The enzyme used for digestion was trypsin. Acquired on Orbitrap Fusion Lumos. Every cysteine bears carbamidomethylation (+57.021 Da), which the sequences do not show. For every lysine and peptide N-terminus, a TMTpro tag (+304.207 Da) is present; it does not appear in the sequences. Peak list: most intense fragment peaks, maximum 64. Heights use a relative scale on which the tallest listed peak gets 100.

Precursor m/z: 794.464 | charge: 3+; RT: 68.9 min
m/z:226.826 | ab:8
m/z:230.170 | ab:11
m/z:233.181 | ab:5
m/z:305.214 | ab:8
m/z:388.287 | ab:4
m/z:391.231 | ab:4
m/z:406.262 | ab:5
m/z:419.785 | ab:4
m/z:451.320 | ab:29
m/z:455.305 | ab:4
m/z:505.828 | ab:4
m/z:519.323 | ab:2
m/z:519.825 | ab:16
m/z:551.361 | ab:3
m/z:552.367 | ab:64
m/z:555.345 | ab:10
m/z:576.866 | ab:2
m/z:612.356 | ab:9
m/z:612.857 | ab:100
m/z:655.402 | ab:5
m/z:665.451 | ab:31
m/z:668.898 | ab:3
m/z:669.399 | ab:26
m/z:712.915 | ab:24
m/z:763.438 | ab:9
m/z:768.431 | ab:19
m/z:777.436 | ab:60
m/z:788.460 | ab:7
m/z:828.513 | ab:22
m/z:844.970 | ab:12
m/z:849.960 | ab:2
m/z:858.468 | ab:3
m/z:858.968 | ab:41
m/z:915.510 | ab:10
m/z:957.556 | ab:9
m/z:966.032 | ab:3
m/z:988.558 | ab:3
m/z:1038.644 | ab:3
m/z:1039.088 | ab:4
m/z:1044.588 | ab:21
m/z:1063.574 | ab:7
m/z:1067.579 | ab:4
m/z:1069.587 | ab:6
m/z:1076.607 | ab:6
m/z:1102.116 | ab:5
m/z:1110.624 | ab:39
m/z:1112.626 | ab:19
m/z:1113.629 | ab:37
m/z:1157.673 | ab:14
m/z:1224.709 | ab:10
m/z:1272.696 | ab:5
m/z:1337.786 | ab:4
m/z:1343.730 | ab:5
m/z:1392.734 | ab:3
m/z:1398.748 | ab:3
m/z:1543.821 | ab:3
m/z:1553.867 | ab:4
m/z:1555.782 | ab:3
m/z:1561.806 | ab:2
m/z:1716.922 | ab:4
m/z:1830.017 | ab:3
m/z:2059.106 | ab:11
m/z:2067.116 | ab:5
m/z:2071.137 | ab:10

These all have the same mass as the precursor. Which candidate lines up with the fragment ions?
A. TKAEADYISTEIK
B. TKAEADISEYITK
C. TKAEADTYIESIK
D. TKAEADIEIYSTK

B, peptide TKAEADISEYITK.

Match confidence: 99%
Ion assignments: b_6++ = 612.857, y_2 = 552.367, b_9++ = 777.436, b_10++ = 858.968, y_3 = 665.451, y_1 = 451.320, b_7++ = 669.399, b_8++ = 712.915, y_4 = 828.513, y_6 = 1044.588, b_9-H2O++ = 768.431, b_4++ = 519.825, y_7 = 1157.673, b_11++ = 915.510, b_6 = 1224.709, b_5++ = 555.345, y_5 = 957.556, intact tag = 305.214, precursor-H2O+++ = 788.460, b_1 = 406.262, y_9 = 1343.730, y_8 = 1272.696, b_9 = 1553.867, b_7 = 1337.786, b_3++ = 455.305, b_2++ = 419.785, b_10 = 1716.922, b_12++ = 966.032, b_4 = 1038.644, y_12++ = 988.558, y_11 = 1543.821, b_11 = 1830.017, b_10-H2O++ = 849.960